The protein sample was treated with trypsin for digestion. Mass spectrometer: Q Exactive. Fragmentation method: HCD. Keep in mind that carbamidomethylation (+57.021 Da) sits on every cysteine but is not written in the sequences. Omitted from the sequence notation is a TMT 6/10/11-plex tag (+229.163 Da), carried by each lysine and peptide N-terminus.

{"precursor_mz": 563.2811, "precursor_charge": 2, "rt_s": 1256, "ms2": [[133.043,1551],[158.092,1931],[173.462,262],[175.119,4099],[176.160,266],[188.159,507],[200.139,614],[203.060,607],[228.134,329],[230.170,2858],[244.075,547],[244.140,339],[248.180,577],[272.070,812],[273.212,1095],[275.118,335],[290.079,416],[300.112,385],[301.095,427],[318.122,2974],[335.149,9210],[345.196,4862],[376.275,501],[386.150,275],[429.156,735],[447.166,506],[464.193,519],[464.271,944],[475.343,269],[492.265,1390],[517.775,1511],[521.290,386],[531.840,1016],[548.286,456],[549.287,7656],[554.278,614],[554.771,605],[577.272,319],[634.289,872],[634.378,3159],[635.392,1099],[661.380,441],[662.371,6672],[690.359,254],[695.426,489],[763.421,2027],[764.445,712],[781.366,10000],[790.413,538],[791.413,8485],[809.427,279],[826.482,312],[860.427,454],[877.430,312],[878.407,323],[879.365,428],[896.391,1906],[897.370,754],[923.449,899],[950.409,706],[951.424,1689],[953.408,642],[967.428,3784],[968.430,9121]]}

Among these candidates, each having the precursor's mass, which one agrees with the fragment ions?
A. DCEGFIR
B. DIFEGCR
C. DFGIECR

The peptide is DFGIECR (C). Matched fragment ions of the b and y series: 3 for A, 5 for B and 10 for C.

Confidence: confident
Ions assigned:
  133.043 C(cam) immonium
  158.092 y(1)-NH3
  175.119 y(1)
  230.170 cleaved tag
  272.070 int EC-H2O
  290.079 int EC
  318.122 y(2)-NH3
  335.149 y(2)
  345.196 b(1)
  447.166 y(3)-NH3
  464.193 y(3)
  464.271 a(2)
  492.265 b(2)
  521.290 a(3)
  549.287 b(3)
  554.278 p-H2O++
  554.771 p-NH3++
  577.272 y(4)
  634.378 a(4)
  662.371 b(4)
  763.421 a(5)
  781.366 y(6)
  791.413 b(5)